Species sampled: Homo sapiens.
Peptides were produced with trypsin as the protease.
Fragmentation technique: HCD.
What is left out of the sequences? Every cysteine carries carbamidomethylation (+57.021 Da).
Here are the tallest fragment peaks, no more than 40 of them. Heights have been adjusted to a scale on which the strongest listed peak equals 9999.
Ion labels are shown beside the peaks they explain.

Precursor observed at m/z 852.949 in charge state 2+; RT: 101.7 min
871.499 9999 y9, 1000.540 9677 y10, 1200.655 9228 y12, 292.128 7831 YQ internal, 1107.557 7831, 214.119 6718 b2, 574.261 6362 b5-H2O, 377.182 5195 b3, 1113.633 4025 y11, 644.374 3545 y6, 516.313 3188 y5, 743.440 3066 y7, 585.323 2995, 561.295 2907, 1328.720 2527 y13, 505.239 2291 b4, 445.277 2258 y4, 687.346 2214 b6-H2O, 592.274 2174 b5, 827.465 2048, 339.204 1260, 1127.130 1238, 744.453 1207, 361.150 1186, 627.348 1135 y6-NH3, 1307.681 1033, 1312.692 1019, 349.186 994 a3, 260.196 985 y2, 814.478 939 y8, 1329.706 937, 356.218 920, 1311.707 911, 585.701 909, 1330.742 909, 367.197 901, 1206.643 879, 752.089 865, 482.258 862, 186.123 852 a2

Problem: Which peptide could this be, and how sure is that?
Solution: [Carbamyl]-GIYQSLEGAVQAGQLK, almost certain

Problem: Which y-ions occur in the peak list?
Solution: y2, y4, y5, y6, y7, y8, y9, y10, y11, y12 and y13.

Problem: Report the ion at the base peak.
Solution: The annotation at m/z 871.499 is y9, which stands for the last 9 residues (GAVQAGQLK), charge 1+.